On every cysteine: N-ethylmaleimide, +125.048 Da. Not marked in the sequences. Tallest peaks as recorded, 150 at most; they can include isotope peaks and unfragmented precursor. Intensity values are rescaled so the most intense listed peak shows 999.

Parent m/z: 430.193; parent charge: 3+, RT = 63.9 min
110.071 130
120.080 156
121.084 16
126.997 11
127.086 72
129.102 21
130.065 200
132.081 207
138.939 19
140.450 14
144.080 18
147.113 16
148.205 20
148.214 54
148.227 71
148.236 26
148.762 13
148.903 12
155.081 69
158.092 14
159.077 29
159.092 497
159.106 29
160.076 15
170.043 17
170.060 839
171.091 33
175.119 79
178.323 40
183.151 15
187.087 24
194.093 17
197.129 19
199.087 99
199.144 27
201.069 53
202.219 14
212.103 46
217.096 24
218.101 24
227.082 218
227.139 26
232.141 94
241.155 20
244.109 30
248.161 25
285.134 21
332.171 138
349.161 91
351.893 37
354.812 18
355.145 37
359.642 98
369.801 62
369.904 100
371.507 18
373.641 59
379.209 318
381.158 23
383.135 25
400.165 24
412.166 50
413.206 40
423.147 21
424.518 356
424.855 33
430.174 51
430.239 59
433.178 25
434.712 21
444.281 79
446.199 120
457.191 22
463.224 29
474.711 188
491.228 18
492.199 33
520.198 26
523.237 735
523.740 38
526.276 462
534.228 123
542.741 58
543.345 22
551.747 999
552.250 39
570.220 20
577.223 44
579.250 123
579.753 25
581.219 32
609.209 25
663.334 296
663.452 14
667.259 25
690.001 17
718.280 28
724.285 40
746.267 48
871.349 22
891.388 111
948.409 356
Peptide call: WGPGCHFFGR (99%)
Modified residues: only the fixed ones; Elemental formula: C61H77N17O13S; Bond coverage: 9 of 9; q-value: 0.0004; Neutral mass: 1287.557 Da; Stretches of unproven order: none
Peak assignments: 551.747 y9++ | 523.237 y8++ | 159.092 immonium W | 526.276 y4+ | 424.518 precursor-NH3+++ | 948.409 y7+ | 379.209 y3+ | 663.334 y5+ | 474.711 y7++ | 120.080 immonium F | 332.171 y5++ | 110.071 immonium H | 446.199 y6++ | 891.388 y6+ | 232.141 y2+ | 349.161 y8+++ | 175.119 y1+ | 127.086 int. GP-CO | 155.081 int. GP | 212.103 int. GPG | 552.250 y9++ isotope | 523.740 y8++ isotope | 424.855 precursor-NH3+++ isotope | 244.109 b2+ | 520.198 int. PGCH | 383.135 int. PGC | 285.134 int. HF | 423.147 int. GCH | 121.084 immonium F isotope | 158.092 y1-NH3+

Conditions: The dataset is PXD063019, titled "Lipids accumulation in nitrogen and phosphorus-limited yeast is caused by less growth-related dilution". The study covers Yarrowia lipolytica and Rhodotorula toruloides. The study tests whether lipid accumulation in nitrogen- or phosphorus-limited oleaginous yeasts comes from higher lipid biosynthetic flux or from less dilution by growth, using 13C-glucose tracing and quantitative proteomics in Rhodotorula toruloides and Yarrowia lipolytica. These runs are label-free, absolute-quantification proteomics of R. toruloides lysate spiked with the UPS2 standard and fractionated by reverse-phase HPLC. Recorded for this sample: strain: IFO0880; material: cells; method: label-free data-dependent acquisition, Orbitrap Fusion Lumos. The peptides result from digestion with trypsin. Ions fragmented via HCD.